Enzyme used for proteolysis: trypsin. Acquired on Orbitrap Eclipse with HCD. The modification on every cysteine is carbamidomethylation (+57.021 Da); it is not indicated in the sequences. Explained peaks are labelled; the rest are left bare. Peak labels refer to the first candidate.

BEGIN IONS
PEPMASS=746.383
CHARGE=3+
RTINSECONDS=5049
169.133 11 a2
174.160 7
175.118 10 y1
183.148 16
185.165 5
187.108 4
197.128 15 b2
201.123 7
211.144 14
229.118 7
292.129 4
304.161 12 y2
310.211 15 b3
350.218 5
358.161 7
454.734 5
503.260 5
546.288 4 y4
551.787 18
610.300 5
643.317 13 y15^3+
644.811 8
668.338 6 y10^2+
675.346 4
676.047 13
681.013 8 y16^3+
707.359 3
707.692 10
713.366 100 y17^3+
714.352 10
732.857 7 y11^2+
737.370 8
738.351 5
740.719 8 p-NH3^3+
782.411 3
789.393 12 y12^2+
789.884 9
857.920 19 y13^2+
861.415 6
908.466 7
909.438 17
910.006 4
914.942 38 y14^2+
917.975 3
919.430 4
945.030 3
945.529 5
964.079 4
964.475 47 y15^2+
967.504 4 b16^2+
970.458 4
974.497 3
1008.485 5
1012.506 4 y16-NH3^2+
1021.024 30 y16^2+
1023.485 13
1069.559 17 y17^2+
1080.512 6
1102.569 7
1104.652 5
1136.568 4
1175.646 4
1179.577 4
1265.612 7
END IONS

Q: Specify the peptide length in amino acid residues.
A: A total of 18 residues.

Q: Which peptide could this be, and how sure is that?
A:
* VPIVNHLEFLRDEELEER, 90%